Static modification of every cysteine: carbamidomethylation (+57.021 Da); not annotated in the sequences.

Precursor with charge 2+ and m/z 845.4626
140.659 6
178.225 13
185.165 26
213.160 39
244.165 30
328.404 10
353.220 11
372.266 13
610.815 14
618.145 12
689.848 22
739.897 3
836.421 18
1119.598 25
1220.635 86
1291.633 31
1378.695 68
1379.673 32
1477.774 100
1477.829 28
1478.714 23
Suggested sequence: LVVSATNDNYGALKPK (90%)
Modified residues: none
Calculated monoisotopic mass: 1688.9097 Da
Mass error: +0.5 ppm
Bonds covered: 6 of 15
Stretches of unproven order: L1-V2, S4-A5, N7-L13, P15-K16
Annotation: a2 = 185.165; b2 = 213.160; y2 = 244.165; y3 = 372.266; y11++ = 610.815; y13++ = 689.848; y10 = 1119.598; y11 = 1220.635; y13 = 1378.695; y14 = 1477.774

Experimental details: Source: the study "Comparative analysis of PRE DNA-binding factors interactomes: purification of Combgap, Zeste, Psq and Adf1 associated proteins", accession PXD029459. The specimen is from Drosophila melanogaster. Peptides were produced with trypsin as the protease. Note that the instrument was Orbitrap Fusion Lumos.